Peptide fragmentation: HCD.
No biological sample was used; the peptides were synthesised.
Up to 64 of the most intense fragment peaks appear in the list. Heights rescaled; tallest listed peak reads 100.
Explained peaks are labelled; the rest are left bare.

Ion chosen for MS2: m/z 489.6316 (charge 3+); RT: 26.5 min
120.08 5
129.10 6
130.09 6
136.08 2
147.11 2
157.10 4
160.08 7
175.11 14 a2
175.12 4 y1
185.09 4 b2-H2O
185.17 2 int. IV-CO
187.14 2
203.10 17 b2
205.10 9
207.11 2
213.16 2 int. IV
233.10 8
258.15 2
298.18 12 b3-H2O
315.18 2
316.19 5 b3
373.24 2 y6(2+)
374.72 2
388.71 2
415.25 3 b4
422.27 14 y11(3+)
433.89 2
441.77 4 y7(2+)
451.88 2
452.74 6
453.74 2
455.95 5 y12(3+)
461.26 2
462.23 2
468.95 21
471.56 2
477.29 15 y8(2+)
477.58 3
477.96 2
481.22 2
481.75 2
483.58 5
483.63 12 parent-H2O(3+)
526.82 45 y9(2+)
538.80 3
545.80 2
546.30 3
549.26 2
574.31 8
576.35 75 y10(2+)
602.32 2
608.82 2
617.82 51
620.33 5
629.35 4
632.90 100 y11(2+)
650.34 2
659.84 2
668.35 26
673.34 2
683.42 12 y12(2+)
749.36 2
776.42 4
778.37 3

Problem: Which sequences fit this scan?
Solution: TTIVVAHRLSTIR (prob. 99%)